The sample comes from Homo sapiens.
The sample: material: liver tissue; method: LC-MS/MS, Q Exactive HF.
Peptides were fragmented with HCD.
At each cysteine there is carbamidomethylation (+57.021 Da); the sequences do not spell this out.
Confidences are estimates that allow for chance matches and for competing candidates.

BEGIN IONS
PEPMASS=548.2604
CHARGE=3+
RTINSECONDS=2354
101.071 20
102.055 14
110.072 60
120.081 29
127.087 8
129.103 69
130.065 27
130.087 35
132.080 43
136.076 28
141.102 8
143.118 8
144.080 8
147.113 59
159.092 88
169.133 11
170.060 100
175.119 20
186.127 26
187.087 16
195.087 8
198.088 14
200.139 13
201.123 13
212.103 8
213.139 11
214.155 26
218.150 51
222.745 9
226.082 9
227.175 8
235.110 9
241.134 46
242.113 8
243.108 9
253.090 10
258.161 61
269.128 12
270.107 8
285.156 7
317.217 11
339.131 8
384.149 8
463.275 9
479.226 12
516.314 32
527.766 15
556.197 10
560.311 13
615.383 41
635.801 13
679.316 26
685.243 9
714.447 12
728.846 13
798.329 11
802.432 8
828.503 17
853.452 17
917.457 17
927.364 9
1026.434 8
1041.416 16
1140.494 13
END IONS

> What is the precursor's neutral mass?
With 1.00728 as the proton mass, (m/z − 1.00728) × 3 = 1641.759 Da.

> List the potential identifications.
WVSTDHDEIENVAK - 0.99

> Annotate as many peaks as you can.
[(147.113, "y1"), (218.150, "y2"), (317.217, "y3"), (560.311, "y5"), (802.432, "y7"), (917.457, "y8"), (527.766, "y9++"), (635.801, "y11++"), (679.316, "y12++"), (728.846, "y13++"), (129.103, "y1-H2O"), (130.087, "y1-NH3"), (200.139, "y2-H2O"), (201.123, "y2-NH3"), (258.161, "a2"), (285.156, "int. NVA"), (102.055, "imm(E)"), (110.072, "imm(H)"), (159.092, "imm(W)")]

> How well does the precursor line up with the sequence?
-2.5 ppm, based on a calculated m/z of 548.2618.

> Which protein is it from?
N-acylneuraminate cytidylyltransferase (CMAS, Q8NFW8), residues 89 to 102.